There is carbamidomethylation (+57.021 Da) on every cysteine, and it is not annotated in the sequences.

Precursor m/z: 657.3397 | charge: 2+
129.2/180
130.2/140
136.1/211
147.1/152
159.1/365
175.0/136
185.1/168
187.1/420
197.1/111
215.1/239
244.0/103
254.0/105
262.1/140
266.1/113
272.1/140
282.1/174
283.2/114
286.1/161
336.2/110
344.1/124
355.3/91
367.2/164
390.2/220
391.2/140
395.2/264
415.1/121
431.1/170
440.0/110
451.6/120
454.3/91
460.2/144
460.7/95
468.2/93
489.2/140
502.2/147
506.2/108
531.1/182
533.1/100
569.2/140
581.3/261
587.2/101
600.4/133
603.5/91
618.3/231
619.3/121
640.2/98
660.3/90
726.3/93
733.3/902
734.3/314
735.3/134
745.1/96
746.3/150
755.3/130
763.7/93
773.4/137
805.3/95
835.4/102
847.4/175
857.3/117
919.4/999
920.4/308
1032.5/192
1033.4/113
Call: (-17.03)-QAVLWDEVKDK
ID confidence: secure
Error: -1.1 ppm; Intensity explained: 47%; Source protein: Phosphate import ATP-binding protein PstB (pstB, Q10YP7); Position in protein: 143-153; Organism: Trichodesmium erythraeum; Precursor neutral mass: 1312.665 Da; Residues the ladder does not order: Q1-V3
Peak identities:
  919.4 y7
  733.3 y6
  159.1 immonium W
  734.3 y6 M+1
  920.4 y7 M+1
  395.2 b4
  581.3 b5
  618.3 y5
  390.2 y3
  1032.5 y8
  282.1 b3
  367.2 a4 or y6^2+
  147.1 y1
  460.2 y7^2+
  489.2 y4
  262.1 y2
  619.3 y5 M+1
  1033.4 y8 M+1
  254.0 a3

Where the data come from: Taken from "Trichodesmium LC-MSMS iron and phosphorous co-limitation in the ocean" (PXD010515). In terms of species, the sample is from Trichodesmium erythraeum IMS101. Recorded for this sample: strain: IMS101. The digesting enzyme was trypsin. MS instrument: Orbitrap Fusion. Fragments were measured at unit resolution, so match them within 0.5 m/z.